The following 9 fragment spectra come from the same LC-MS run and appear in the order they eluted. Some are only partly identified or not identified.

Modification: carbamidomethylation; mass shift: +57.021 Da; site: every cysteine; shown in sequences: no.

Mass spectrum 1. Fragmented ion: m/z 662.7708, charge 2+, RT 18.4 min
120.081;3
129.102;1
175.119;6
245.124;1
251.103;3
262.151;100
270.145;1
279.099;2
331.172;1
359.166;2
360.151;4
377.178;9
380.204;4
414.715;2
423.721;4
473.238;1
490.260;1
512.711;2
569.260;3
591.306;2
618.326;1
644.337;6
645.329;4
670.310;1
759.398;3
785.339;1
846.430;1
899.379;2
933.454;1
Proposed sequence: DYFNDTPCHR
Estimated probability: 90%
Cleavages seen: 6 of 9; Stretches of unproven order: D1-Y2, P7-H9
What each peak is: 120.08: immonium F | 175.12: y1 | 251.10: a2 | 279.10: b2 | 569.26: y4 | 670.31: y5 | 785.34: y6 | 899.38: y7

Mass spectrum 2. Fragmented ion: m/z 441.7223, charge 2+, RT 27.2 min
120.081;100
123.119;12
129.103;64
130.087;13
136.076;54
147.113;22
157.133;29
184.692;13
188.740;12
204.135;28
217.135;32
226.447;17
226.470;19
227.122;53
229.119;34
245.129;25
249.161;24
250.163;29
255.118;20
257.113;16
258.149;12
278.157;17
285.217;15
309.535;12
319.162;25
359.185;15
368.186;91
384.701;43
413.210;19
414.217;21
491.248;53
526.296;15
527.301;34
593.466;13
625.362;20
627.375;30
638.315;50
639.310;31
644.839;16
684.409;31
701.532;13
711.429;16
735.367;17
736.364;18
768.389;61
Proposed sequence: FPFTAN(deam)GK
Estimated probability: 99%
Cleavages seen: 6 of 7; Stretches of unproven order: T4-A5
What each peak is: 120.08: immonium F | 129.10: y1-H2O | 130.09: y1-NH3 | 147.11: y1 | 204.14: y2 | 217.14: a2 | 245.13: b2 | 319.16: y3 | 359.19: y7-H2O²⁺ | 368.19: y7²⁺ | 491.25: y5 | 638.32: y6 | 735.37: y7

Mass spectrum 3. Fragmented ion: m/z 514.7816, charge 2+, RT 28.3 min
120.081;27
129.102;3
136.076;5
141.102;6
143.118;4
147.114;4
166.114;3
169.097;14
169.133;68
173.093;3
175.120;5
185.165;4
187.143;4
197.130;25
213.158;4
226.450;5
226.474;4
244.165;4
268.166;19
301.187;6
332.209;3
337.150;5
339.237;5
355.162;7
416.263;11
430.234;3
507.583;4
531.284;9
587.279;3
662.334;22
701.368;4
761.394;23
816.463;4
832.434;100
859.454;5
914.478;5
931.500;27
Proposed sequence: PVAVMDQLR
Estimated probability: 99%
Cleavages seen: 7 of 8; Stretches of unproven order: Q7-L8
What each peak is: 169.13: a2 | 175.12: y1 | 197.13: b2 | 268.17: b3 | 416.26: y3 | 531.28: y4 | 662.33: y5 | 761.39: y6 | 832.43: y7 | 914.48: y8-NH3 | 931.50: y8

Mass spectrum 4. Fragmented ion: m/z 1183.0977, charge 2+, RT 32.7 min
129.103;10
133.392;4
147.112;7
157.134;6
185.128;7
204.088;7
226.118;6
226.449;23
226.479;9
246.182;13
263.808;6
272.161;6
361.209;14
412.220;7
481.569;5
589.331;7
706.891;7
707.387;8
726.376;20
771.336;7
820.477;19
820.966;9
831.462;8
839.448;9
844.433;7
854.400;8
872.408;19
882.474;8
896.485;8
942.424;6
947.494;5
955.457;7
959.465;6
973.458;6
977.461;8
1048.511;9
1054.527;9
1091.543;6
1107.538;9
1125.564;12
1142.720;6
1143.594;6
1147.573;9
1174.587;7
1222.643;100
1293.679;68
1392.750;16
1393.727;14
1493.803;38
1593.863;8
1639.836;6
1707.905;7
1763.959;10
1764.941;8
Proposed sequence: ALSSAGN(deam)GNVTVAPTGAGIHEVDVK
Estimated probability: 90%
Competing matches: ALSSAGNGN(deam)VTVAPTGAGIHEVDVK 10%
The site of the modification is ambiguous.
Cleavages seen: 14 of 24; Stretches of unproven order: S4-N7, G8-V10, P14-A17, H20-V22
What each peak is under the best match: 129.10: y1-H2O | 147.11: y1 | 157.13: a2 | 185.13: b2 | 246.18: y2 | 272.16: b3 | 361.21: y3 | 412.22: b5-H2O | 726.38: y6 | 839.45: y7 | 854.40: b10-H2O | 872.41: b10 | 882.47: y18²⁺ | 896.49: y8 | 955.46: b11-H2O | 973.46: b11 | 1054.53: b12-H2O | 1125.56: b13-H2O | 1147.57: y24²⁺ | 1174.59: parent-NH3²⁺ | 1222.64: y12 | 1293.68: y13 | 1392.75: y14 | 1493.80: y15 | 1639.84: b19

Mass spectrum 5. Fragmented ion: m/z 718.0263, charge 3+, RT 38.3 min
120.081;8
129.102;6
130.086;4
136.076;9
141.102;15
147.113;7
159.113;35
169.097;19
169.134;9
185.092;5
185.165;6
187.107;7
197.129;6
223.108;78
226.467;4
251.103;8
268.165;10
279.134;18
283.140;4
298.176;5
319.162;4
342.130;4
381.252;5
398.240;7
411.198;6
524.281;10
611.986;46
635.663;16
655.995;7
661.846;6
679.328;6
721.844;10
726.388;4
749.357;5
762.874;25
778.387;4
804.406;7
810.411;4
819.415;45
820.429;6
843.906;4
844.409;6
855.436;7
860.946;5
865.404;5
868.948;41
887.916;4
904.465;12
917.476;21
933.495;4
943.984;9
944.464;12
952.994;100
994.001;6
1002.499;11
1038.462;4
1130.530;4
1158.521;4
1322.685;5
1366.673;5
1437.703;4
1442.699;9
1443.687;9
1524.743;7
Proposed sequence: SVPANQLPDEVFENAHSGIK
Estimated probability: 90%
Cleavages seen: 8 of 19; Termini: one end was not made by the enzyme; Stretches of unproven order: S1-V2, P3-Q6, P8-V11, N14-S17, G18-I19
What each peak is: 120.08: immonium F | 129.10: y1-H2O | 130.09: y1-NH3 | 147.11: y1 | 159.11: y3²⁺ | 169.10: b2-H2O | 187.11: b2 | 524.28: y5-NH3 | 656.00: y18³⁺ | 721.84: y13²⁺ | 726.39: y7 | 778.39: y14²⁺ | 855.44: y8 | 1002.50: y9 | 1442.70: y13

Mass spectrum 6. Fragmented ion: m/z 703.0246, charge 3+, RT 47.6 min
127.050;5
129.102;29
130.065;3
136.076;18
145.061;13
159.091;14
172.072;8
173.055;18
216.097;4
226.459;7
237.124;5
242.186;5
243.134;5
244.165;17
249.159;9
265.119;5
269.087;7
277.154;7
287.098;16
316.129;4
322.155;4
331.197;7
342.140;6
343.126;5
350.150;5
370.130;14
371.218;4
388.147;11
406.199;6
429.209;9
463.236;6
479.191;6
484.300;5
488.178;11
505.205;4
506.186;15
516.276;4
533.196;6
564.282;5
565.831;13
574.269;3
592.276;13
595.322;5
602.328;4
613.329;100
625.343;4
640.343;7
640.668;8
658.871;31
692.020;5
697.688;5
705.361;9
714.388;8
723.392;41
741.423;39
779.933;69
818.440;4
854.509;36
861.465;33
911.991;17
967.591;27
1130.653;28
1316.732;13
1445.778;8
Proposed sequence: NGNTYLEWFLQKPGQSPK
Estimated probability: 90%
Cleavages seen: 6 of 17; Termini: one end was not made by the enzyme; Stretches of unproven order: N1-G2, N3-Q11, G14-Q15, P17-K18
What each peak is: 129.10: y1-H2O | 136.08: immonium Y | 159.09: immonium W | 172.07: b2 | 244.17: y2 | 269.09: b3-NH3 | 331.20: y3 | 371.22: y7²⁺ | 406.20: internal-YLE | 516.28: y5 | 533.20: b5-NH3 | 592.28: internal-YLEW | 595.32: y6-H2O | 613.33: y6 | 741.42: y7

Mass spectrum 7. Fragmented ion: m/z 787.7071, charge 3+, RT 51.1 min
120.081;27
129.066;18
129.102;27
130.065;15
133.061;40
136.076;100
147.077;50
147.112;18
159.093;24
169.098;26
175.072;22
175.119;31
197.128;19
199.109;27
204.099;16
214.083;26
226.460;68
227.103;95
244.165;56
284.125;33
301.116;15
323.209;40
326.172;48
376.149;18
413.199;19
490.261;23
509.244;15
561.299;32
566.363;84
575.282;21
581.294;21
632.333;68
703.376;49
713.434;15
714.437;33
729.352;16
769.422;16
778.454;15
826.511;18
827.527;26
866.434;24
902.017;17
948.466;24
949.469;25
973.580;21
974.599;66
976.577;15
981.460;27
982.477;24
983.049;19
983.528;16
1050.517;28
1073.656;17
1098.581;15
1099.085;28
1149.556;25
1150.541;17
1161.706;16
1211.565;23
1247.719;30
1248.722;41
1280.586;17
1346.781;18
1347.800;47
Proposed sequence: FGIDTTFVGGTDPADYAAAVTDR at M+1
Estimated probability: 90%
Cleavages seen: 8 of 22; Stretches of unproven order: F1-D12, P13-A14, V20-D22
What each peak is: 120.08: immonium F | 136.08: immonium Y | 175.12: y1 | 284.13: internal-DPA | 490.26: y4 | 561.30: y5 | 575.28: y11²⁺ | 632.33: y6 | 703.38: y7 | 866.43: y8 | 981.46: y9 | 1149.56: y11 | 1211.57: b12

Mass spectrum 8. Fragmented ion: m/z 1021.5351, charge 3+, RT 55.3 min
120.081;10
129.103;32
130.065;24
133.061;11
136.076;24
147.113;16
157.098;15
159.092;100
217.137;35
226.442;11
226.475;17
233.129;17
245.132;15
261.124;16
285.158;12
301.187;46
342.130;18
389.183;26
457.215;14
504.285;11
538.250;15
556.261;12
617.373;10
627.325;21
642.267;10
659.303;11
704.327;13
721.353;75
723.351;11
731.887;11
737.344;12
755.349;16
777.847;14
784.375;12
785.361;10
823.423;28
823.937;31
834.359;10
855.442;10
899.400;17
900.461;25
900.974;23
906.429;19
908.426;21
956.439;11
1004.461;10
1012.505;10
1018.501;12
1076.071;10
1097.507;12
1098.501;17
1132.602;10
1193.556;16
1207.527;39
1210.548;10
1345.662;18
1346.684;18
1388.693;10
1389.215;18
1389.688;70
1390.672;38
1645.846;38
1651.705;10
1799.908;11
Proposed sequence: GVQPMLDAVIDYLPSPLDVESVQGHVPGK at M+2
Estimated probability: 55%
What each peak is: 129.10: a2 | 136.08: immonium Y | 147.11: y1 | 157.10: b2 | 285.16: b3 | 301.19: y3 | 723.35: b7-H2O | 823.42: y16²⁺ | 1346.68: y13-H2O | 1388.69: y26²⁺ | 1645.85: y16

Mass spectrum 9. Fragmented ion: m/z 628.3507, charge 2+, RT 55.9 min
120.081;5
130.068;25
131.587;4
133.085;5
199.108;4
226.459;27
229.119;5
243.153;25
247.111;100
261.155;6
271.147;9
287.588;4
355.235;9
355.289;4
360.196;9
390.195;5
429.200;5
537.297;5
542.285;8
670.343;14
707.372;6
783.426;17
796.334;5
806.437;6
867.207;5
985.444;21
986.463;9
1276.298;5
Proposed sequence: LDEALQIILPM
Estimated probability: 99%
Cleavages seen: 7 of 10; Termini: one end was not made by the enzyme; Stretches of unproven order: L1-D2, E3-A4, P10-M11
What each peak is: 229.12: b2 | 247.11: y2 | 355.24: internal-LQI | 360.20: y3 | 429.20: b4 | 542.29: b5 | 670.34: b6 | 783.43: b7

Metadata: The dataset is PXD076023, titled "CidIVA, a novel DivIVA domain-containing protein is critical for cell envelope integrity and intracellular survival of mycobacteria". FLAG immunoprecipitation from cell lysates; reduction with TCEP, alkylation with iodoacetamide, trypsin digestion 16 h at 37 °C, C18 cleanup; LC-MS/MS on Orbitrap, Proteome Discoverer results. Sample details: organism: Mycobacterium smegmatis; material: cell lysate immunoprecipitate; treatment: anti-FLAG pull-down; time: 12 h growth. The digest was prepared with trypsin. Instrument = orbitrap; fragmentation = HCD.